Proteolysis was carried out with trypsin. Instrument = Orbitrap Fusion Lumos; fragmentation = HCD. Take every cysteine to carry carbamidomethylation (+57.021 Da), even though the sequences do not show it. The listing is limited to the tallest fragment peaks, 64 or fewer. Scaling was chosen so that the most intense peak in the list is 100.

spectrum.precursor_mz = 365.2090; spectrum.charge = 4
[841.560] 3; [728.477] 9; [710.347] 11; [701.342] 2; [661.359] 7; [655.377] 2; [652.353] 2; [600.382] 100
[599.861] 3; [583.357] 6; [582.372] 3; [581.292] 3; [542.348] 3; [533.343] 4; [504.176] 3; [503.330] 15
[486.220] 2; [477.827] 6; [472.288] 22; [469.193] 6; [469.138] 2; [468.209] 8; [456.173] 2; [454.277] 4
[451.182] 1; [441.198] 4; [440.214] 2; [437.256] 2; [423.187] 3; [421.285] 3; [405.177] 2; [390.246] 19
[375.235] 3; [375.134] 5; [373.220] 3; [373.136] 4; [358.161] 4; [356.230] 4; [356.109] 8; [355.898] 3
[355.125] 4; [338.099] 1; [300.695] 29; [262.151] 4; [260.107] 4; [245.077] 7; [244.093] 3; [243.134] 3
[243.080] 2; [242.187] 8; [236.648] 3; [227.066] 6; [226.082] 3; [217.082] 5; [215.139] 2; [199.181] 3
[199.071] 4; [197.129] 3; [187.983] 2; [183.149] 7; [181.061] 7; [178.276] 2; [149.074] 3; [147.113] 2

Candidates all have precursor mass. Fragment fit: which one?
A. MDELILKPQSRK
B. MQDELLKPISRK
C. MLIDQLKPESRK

Candidate B. The number of matched b and y ions is 2 for A, 14 for B and 2 for C.

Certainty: high
Interpreted peaks: y1 (147.113), y3 (390.246), y4 (503.330), y5 (600.382), y5++ (300.695), y6 (728.477), y7 (841.560), y7++ (421.285), y8++ (477.827), y9++ (542.348), y10++ (599.861), b2 (260.107), b3 (375.134), b4 (504.176), y3-NH3 (373.220), y5-H2O (582.372), y5-NH3 (583.357), y6-NH3++ (356.230), y9-H2O++ (533.343), y11-NH3++ (655.377), b2-NH3 (243.080), int. EL-CO (215.139), int. DE-CO (217.082), int. DE-H2O (227.066), int. LK (242.187), int. EL (243.134), int. QD (244.093), int. DE (245.077), int. QDE-H2O (355.125), int. DEL (358.161), int. QDE (373.136), int. PISR (454.277), int. QDEL (486.220)